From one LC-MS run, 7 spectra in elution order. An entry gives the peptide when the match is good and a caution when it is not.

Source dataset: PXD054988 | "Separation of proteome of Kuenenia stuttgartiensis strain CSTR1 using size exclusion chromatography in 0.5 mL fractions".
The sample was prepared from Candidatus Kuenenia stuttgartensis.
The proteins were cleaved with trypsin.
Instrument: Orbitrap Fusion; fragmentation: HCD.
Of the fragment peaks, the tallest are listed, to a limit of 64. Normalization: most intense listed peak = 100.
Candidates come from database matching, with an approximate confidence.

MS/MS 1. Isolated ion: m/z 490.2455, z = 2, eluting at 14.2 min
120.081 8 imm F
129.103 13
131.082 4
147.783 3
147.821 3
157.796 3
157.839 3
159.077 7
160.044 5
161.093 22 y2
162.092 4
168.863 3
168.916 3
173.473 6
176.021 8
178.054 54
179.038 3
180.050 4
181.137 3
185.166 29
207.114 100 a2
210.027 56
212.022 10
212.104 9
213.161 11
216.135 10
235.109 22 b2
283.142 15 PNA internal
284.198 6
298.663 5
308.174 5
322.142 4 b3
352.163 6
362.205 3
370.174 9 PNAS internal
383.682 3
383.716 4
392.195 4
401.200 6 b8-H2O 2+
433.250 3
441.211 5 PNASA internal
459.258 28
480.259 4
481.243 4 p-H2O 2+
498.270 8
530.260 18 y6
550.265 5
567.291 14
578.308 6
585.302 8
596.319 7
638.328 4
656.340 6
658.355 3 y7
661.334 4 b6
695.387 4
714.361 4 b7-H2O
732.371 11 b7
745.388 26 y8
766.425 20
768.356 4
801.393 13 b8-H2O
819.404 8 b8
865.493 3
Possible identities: {"SFSKPNASAA": "99%"}
Share of listed intensity explained: 41%; Source protein: Glutamate synthase (NADPH) large chain (KsCSTR_24380, Q1Q3W5); Residues: 2-11; Precursor neutral mass: 978.476 Da

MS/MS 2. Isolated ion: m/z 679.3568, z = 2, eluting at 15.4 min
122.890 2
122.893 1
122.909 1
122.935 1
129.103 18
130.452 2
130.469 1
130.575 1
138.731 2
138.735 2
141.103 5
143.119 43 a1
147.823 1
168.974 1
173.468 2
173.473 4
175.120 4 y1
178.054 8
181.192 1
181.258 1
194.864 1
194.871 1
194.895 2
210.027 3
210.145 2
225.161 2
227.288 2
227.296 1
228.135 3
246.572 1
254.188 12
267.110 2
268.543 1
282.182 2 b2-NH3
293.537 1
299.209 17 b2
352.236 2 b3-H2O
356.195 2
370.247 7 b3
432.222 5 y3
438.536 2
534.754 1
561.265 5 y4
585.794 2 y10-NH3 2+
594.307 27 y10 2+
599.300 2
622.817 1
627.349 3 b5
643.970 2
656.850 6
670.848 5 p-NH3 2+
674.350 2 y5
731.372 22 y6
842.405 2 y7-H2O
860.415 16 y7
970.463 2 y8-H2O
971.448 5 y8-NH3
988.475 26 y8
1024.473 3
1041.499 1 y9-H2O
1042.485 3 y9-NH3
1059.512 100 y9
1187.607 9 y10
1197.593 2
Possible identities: {"[Carbamidomethyl]-LKAQEGIEQER": "80%"}
Precursor neutral mass: 1356.699 Da

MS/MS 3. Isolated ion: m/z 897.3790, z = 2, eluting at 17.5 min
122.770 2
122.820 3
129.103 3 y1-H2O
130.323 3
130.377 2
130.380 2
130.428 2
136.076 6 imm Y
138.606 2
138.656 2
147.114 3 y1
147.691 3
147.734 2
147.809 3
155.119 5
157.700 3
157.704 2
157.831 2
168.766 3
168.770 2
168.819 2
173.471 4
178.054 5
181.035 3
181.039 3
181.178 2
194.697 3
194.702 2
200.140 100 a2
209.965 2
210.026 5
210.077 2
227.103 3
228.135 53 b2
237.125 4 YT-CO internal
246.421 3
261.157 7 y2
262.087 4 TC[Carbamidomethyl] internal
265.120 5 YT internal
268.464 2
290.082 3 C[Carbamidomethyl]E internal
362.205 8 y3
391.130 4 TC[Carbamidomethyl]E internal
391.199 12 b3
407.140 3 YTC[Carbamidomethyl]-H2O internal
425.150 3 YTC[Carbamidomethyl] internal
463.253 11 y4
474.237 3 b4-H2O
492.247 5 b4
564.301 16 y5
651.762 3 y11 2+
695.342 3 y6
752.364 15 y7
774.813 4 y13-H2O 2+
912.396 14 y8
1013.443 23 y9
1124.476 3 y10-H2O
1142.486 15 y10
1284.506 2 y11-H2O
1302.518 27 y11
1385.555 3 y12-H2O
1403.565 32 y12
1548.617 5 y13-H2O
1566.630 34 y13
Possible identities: {"[Carbamidomethyl]-AVYTC[Carbamidomethyl]ETC[Carbamidomethyl]GMTTTNK": "65%"}
Precursor neutral mass: 1792.743 Da

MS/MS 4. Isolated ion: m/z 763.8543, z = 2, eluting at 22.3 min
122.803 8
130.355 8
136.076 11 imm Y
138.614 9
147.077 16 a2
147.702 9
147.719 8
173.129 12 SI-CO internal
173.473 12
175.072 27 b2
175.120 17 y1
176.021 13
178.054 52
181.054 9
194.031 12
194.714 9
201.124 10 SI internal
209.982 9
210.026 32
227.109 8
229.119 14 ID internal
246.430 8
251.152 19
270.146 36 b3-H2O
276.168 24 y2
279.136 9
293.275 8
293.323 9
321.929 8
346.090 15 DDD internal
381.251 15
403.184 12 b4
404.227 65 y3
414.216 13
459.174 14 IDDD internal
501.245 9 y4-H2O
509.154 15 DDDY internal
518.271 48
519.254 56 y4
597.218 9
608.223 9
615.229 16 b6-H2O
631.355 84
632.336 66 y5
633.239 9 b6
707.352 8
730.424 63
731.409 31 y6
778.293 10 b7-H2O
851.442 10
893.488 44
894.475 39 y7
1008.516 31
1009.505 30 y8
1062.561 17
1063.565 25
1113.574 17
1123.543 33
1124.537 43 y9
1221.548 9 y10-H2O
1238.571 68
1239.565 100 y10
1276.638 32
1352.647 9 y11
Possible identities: {"SSIDDDYVLN[Deamidated]QTR": "85%", "SSIDDDYVLNQTR isolated at M+1": "5%"}
Share of listed intensity explained: 48%; Precursor neutral mass: 1525.694 Da

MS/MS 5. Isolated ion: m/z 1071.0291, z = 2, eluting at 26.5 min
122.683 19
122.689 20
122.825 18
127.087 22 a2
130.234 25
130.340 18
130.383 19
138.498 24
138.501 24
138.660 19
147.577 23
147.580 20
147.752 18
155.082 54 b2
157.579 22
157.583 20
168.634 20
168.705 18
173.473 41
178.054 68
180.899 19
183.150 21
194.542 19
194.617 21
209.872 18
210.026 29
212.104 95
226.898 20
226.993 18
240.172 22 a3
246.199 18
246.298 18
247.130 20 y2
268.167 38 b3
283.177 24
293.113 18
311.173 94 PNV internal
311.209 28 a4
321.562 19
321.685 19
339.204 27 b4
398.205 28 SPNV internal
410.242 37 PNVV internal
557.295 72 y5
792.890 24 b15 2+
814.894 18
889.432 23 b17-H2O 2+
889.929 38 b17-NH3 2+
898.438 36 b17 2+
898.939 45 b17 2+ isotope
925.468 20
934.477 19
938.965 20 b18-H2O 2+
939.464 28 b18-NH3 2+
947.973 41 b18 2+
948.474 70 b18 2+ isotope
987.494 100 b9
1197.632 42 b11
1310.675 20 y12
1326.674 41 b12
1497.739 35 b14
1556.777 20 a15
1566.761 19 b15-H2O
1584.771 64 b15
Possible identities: {"GPIATDEFRPIEGNSPNVVE": "99%"}
Share of listed intensity explained: 56%; Source protein: ATP synthase subunit alpha (atpA, Q1Q3H2); Residues: 119-138; Precursor neutral mass: 2140.044 Da

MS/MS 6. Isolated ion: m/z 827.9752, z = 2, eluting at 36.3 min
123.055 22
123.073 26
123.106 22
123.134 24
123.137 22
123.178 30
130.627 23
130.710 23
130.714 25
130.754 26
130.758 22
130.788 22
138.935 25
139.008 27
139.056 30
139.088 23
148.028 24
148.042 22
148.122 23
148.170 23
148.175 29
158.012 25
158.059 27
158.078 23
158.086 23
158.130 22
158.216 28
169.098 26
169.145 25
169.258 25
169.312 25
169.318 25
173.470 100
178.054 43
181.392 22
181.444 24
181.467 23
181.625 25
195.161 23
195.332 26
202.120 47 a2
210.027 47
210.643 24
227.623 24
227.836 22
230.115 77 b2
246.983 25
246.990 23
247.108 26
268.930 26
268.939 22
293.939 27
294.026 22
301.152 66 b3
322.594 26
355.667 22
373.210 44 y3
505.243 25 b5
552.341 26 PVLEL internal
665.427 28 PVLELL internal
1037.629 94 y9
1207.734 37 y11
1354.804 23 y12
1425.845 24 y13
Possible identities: {"[Carbamidomethyl]-TAAFGLPVLELLPEK": "35%"}
Precursor neutral mass: 1653.936 Da

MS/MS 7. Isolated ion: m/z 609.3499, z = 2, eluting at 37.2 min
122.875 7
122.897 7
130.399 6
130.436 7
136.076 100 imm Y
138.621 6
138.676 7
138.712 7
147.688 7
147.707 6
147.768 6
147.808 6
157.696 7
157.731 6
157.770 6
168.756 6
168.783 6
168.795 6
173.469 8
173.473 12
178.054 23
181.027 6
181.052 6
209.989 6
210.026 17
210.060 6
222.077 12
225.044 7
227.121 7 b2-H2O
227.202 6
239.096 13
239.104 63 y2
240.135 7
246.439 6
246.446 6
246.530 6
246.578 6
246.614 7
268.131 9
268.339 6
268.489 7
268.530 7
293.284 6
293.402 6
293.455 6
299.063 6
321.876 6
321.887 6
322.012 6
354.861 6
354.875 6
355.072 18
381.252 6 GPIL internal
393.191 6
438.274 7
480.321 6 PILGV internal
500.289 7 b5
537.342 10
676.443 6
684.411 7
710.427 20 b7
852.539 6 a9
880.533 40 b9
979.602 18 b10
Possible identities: {"FPVVGPILGVYG": "65%"}
Precursor neutral mass: 1216.685 Da